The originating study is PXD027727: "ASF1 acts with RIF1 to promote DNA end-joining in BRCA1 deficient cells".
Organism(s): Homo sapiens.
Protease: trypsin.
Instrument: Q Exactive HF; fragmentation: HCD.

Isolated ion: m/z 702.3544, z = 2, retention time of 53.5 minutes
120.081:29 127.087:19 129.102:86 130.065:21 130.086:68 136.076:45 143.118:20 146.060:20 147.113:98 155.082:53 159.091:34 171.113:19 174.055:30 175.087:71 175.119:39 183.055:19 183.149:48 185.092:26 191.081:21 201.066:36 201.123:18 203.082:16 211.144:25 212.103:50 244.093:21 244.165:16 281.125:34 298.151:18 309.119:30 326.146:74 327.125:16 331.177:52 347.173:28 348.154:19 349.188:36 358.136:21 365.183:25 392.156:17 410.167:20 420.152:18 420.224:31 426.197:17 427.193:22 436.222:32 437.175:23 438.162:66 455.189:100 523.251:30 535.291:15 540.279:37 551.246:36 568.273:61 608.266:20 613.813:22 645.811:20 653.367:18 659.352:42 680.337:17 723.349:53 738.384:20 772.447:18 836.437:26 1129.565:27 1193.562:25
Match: LPGGNEIGMVAW(diox)K (90%)
Modified residues: dioxidation on W12
Formula: C62H98N16O19S
Mass error: +2.0 ppm
Matched intensity: 47%
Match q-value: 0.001
Taxon: Homo sapiens
Precursor neutral mass: 1402.694 Da
Stretches of unproven order: G3-E6
Peak identities: y1 147.113, y2 365.183, y3 436.222, y4 535.291, y6 723.349, y7 836.437, y11 1193.562, y12++ 645.811, b2 211.144, b6 568.273, b8 738.384, y1-H2O 129.102, y1-NH3 130.086, y2-H2O 347.173, y2-NH3 348.154, b6-NH3 551.246, a2 183.149, a6 540.279, internal PGG 212.103, internal PGGN 326.146, internal GGNE 358.136, internal PGGNE 455.189, imm W 159.091